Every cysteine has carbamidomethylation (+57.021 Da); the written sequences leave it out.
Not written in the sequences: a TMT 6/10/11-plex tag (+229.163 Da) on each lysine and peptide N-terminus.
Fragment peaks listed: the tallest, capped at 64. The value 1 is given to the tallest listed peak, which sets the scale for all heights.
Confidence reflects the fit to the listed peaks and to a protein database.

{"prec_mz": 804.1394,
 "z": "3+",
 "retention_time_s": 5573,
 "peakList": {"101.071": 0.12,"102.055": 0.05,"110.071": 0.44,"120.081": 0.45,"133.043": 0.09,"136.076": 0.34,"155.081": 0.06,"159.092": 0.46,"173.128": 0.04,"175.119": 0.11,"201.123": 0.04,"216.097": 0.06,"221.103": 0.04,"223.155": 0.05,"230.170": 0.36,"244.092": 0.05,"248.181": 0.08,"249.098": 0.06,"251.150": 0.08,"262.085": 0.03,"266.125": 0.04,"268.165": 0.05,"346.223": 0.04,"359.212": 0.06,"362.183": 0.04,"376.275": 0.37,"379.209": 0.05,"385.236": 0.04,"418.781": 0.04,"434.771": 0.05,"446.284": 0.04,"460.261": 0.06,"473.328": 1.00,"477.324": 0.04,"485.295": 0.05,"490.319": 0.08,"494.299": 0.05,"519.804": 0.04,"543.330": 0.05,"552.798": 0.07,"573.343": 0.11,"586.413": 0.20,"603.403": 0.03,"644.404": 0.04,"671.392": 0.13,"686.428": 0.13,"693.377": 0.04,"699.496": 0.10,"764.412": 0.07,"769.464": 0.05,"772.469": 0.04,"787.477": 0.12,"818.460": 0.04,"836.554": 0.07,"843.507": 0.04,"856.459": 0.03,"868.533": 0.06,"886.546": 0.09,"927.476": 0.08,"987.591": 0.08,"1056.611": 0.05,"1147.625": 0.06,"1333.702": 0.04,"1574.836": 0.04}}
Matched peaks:
y1 +K	376.275
y2 +P	473.328
y3 +I	586.413
y4 +L	699.496
y5 +H	836.554
y5^2+	418.781
b1 +E	359.212
b2 +T	460.261
b3 +I	573.343
b4 +I	686.428
b5 +T	787.477
b6 +V	886.546
b7 +T	987.591
b8 +C	1147.625
b9 +W	1333.702
b11 +IQ	1574.836
b12^2+ +H	856.459
b5-H2O	769.464
b6-H2O	868.533
internal TV-CO	173.128
internal TV	201.123
internal HL-CO	223.155
internal HL	251.150
internal TC	262.085
internal QH	266.125
internal IQH	379.209
imm Q	101.071
imm E	102.055
imm H	110.071
imm C(cam)	133.043
imm W	159.092
whole tag	230.170
First choice: ETIITVTCWIQHLIPK
Assignment confidence: very high, 99%
Alternative assignments: none found
Modified residues: only the fixed ones | Molecular formula: C106[13C]8H186N24[15N]2O28S | Theoretical neutral mass: 2409.3860 Da | Mass error: +4.3 ppm | Matched intensity: 65% | Backbone bonds with an ion: 14 of 15 | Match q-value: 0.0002 | Source protein: Proteasome activator complex subunit 2 (PSME2, I3JHK6) | Position in protein: 122-137 | Observed mass: 2409.396 Da | Residues whose order the peaks leave open: I10-Q11
Likely also present: EALQFSQAIQAVNEAVDSGDAAQTLAALR (4+), giving y1 175.119, b3 543.330, y6 644.404, b4 671.392, y7 772.469, b5 818.460, y8 843.507

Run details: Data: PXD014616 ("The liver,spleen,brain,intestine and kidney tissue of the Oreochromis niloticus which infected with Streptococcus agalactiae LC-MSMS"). The biological source of the sample is Oreochromis niloticus niloticus. Sample details: fraction: 10. Protease: trypsin. Note that the data were acquired on Q Exactive with HCD fragmentation.